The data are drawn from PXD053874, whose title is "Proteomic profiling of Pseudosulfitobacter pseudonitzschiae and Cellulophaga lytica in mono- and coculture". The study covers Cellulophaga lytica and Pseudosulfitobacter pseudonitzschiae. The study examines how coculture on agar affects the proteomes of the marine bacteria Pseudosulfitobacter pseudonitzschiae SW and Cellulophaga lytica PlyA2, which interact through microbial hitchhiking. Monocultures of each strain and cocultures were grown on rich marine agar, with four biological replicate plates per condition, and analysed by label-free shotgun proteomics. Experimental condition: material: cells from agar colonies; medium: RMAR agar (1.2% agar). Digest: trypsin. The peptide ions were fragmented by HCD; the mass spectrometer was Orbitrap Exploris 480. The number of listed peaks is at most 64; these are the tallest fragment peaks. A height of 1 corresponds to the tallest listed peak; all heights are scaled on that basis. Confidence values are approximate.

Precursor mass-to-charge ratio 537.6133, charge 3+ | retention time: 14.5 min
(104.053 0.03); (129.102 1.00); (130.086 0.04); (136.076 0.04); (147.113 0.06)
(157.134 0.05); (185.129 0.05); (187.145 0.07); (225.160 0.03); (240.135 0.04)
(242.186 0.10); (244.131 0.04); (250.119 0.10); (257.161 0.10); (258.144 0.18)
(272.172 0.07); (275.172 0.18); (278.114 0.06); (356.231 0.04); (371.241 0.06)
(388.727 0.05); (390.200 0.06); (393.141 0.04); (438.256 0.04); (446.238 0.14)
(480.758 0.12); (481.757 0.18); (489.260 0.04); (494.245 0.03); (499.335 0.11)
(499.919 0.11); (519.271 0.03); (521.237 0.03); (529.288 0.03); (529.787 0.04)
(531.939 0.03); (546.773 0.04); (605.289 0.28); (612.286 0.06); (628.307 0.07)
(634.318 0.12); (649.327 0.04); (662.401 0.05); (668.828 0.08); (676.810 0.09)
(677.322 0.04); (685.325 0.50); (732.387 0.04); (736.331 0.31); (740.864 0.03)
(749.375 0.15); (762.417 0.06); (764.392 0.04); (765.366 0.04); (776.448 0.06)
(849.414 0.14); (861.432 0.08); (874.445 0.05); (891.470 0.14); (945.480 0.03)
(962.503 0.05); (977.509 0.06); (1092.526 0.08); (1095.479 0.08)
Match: LKNYDKLMSQDQK
Chance of being right: 99%
Elemental formula: C69H115N19O23S | Calculated monoisotopic mass: 1609.8134 Da | Precursor mass error: +2.9 ppm | Residues whose order the peaks leave open: S9-Q10
Fragment annotation:
| m/z | ion |
|---|---|
| 104.053 | immonium M |
| 129.102 | y1-H2O |
| 130.086 | y1-NH3 |
| 136.076 | immonium Y |
| 147.113 | y1 |
| 225.160 | b2-NH3 |
| 242.186 | b2 |
| 244.131 | DK internal |
| 250.119 | NY-CO internal |
| 257.161 | y2-H2O |
| 258.144 | y2-NH3 |
| 275.172 | y2 |
| 278.114 | NY internal |
| 356.231 | b3 |
| 390.200 | y3 |
| 393.141 | NYD internal |
| 438.256 | b7^2 |
| 489.260 | y8^2 |
| 499.919 | y12^3 |
| 521.237 | KNYD internal |
| 531.939 | parent-NH3^3 |
| 546.773 | y9^2 |
| 605.289 | y5 |
| 628.307 | y10^2 |
| 634.318 | b5 |
| 668.828 | b11^2 |
| 676.810 | y11-NH3^2 |
| 685.325 | y11^2 |
| 736.331 | y6 |
| 740.864 | y12-NH3^2 |
| 749.375 | y12^2 |
| 762.417 | b6 |
| 849.414 | y7 |
| 977.509 | y8 |
| 1092.526 | y9 |
Looks chimeric with: LADNYKVPR/2 at m/z 538.30, with b2 185.129, y2 272.172, y3 371.241, y4 499.335, y5 662.401, y6 776.448, y7 891.470, y8 962.503